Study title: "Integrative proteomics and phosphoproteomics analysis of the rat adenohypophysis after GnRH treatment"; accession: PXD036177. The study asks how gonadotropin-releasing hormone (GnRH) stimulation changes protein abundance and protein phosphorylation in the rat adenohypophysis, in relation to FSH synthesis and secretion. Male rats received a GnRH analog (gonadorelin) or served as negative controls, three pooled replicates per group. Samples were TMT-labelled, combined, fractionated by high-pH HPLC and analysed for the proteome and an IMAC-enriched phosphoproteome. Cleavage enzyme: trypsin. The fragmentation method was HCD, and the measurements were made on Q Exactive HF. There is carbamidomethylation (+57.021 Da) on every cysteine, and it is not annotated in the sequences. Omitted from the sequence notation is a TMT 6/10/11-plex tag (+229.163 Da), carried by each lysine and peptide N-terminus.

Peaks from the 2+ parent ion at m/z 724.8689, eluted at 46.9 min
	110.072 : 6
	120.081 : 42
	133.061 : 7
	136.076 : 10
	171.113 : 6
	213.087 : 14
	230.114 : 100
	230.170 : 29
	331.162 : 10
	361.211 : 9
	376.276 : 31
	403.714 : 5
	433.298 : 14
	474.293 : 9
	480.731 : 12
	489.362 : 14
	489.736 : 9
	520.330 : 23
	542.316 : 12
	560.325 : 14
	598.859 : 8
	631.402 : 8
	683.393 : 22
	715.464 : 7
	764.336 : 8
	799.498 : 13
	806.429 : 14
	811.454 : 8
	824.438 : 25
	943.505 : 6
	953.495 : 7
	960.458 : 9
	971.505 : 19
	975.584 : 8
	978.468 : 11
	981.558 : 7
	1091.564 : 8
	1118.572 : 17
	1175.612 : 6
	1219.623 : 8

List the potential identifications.
#1 TGTAYTFFTPN [secure]

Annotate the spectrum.
133.061 y1 | 230.114 y2 | 331.162 y3 | 560.325 b4 | 824.438 b6 | 971.505 b7 | 1118.572 b8 | 1219.623 b9 | 213.087 y2-17 | 542.316 b4-18 | 806.429 b6-18 | 953.495 b7-18 | 943.505 a7 | 120.081 immonium F | 136.076 immonium Y | 230.170 cleaved tag

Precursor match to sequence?
+3.2 ppm, based on a calculated m/z of 724.8666.